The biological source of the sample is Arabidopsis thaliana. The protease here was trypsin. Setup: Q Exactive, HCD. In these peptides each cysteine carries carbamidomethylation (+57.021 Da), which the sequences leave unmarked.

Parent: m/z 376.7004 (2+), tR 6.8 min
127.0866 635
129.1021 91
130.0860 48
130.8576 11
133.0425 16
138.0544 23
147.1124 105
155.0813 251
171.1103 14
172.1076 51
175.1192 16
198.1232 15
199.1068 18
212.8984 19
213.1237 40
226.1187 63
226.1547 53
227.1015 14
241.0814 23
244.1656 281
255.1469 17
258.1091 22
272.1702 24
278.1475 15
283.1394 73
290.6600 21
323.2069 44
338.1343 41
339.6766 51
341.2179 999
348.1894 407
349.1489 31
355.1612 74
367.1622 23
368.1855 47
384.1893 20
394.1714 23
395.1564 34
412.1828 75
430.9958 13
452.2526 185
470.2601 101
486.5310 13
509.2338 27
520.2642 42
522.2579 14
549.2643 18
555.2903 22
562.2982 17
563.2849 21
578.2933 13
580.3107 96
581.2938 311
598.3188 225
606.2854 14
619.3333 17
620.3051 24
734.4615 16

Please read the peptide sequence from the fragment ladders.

The 2+ precursor at m/z 376.7004 corresponds to a neutral mass of 751.386 Da.

y series from the C-terminal end, starting value H2O + H+ (19.018):
y1 147.1124: +128.0946 = K
y2 244.1656: +97.0532 = P
y3 341.2179: +97.0523 = P
y4 470.2601: +129.0422 = E
y5 598.3188: +128.0587 = Q
Going from the last y ion to the whole peptide (MH+): 154.07 = a gap that could be G + P

The b-ion series, read from the N-terminus, with a start of 1.007 (one proton):
b2 155.0813: +154.0740 = a gap that could be G + P
b3 283.1394: +128.0581 = Q
b4 412.1828: +129.0434 = E
b5 509.2338: +97.0510 = P
b6 606.2854: +97.0516 = P
Last b ion to MH+ minus water: 128.10 = K

These singly charged ions give only part of the sequence: [gap 154.0740]QEPPK.

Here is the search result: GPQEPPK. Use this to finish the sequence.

- GP: calculated 154.074, observed 154.0740
Whole peptide: calculated 751.386 Da, measured 751.386.

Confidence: 99%
Interpreted peaks: y3 = 341.2179; a2 = 127.0866; y6(2+) = 348.1894; y5-NH3 = 581.2938; y2 = 244.1656; b2 = 155.0813; y5 = 598.3188; y4-H2O = 452.2526; y1 = 147.1124; y4 = 470.2601; y5-H2O = 580.3107; y1-H2O = 129.1021; b4 = 412.1828; int. PQE = 355.1612; b3 = 283.1394; int. PQ = 226.1187; y2-H2O = 226.1547; y6-NH3(2+) = 339.6766; y1-NH3 = 130.0860; precursor-NH3(2+) = 368.1855; y3-H2O = 323.2069; b4-NH3 = 395.1564; b5 = 509.2338; b4-H2O = 394.1714; int. QE = 258.1091; y5-H2O(2+) = 290.6600; a4 = 384.1893; int. EP-CO = 199.1068; int. PQEPP = 549.2643; a3 = 255.1469; int. PQ-CO = 198.1232; int. EP = 227.1015; b6 = 606.2854; a6 = 578.2933